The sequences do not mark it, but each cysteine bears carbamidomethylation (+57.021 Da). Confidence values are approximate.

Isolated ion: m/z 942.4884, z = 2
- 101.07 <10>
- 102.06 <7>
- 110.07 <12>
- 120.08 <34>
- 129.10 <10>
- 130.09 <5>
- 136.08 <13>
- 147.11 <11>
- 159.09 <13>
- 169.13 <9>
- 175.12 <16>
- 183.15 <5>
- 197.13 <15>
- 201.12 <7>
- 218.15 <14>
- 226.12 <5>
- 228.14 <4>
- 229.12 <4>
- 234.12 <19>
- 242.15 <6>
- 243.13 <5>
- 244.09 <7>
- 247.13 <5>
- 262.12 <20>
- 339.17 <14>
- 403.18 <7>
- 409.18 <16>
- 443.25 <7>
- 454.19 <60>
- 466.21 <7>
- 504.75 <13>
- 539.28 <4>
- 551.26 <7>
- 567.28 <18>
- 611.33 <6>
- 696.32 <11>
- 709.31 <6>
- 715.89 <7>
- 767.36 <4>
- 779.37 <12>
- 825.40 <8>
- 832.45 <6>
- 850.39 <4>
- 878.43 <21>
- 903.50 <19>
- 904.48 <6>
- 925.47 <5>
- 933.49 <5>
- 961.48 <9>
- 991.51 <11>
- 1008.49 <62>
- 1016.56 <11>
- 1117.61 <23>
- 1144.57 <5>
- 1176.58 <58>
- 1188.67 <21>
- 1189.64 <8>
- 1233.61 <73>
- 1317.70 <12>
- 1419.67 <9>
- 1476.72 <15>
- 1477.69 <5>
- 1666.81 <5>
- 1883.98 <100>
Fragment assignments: 147.11 y1; 218.15 y2; 832.45 y7; 903.50 y8; 1016.56 y9; 1117.61 y10; 1188.67 y11; 1317.70 y12; 715.89 y13++; 339.17 b3; 454.19 b4; 567.28 b5; 696.32 b6; 767.36 b7; 1666.81 b15; 129.10 y1-H2O; 130.09 y1-NH3; 201.12 y2-NH3; 443.25 y8-H2O++; 850.39 b8-H2O; 825.40 b15-NH3++; 539.28 a5; 933.49 p-H2O++; 1883.98 p; 101.07 imm. Q; 102.06 imm. E
Possible identities:
1. [Gln->pyro-Glu]-QVQDLEATIATLREDAK, probability 99%
Mass error: -0.7 ppm | Matched intensity: 42% | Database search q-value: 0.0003 | Protein's organism: Trypanosoma brucei | Observed mass: 1882.962 Da

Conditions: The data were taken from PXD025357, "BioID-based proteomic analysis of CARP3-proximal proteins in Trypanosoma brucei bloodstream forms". The sample analysed here came from Trypanosoma brucei. BioID streptavidin enrichment; short SDS-PAGE single band, reduction, alkylation, in-gel trypsin digest; nanoLC C18 108 min gradient on Q Exactive, positive mode, top-12 data-dependent HCD. The sample: material: cells; time: bloodstream form. Protease: trypsin. What were the spectra measured on? Q Exactive. These are deconvoluted peaks, so an ion of higher charge, the precursor included, can appear at its 1+ m/z.